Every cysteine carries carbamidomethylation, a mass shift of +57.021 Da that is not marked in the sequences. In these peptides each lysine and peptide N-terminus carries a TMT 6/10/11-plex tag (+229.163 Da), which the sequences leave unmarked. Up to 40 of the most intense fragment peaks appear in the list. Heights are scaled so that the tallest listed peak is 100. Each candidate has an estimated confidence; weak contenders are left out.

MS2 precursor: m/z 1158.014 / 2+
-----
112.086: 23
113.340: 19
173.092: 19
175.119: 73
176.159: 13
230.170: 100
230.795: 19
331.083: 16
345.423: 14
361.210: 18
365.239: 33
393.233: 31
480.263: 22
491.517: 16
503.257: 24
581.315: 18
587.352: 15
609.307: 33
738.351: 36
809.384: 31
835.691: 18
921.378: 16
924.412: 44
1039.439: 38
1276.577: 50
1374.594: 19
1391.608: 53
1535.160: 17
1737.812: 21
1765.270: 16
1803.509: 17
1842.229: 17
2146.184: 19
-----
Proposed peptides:
* YSEEAN[Deamidated]N[Deamidated]LIEECEQAER (firm, 99%)
Monoisotopic mass: 2314.0110 Da | Share of listed intensity explained: 68% | Backbone bonds with an ion: 10 of 16 | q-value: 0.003 | Protein: ERO1-like protein alpha (ERO1A, Q96HE7) | Protein positions: 120-136 | Protein's organism: Homo sapiens | Precursor neutral mass: 2314.013 Da
Peaks accounted for:
230.17	intact tag
175.12	y1
1391.61	y11
1276.58	y10
924.41	b6
1039.44	b7
738.35	b4
365.24	a1
609.31	b3
809.38	b5
393.23	b1
503.26	y4
112.09	Imm-R-NH3
480.26	b2
581.32	a3
921.38	y7

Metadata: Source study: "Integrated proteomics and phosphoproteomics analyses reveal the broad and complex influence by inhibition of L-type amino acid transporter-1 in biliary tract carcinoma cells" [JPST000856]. This sample is of Homo sapiens origin. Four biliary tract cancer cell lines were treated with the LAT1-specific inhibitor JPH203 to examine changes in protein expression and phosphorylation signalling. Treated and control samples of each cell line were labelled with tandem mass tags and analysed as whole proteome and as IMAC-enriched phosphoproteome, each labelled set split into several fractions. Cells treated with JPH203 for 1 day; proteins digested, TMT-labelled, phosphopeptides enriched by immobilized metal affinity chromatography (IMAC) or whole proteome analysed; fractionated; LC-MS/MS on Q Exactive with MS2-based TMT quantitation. Sample conditions: strain: KKU-100; material: biliary tract cancer cells; extract: whole proteome. The proteins underwent trypsin digestion. MS instrument: Q Exactive.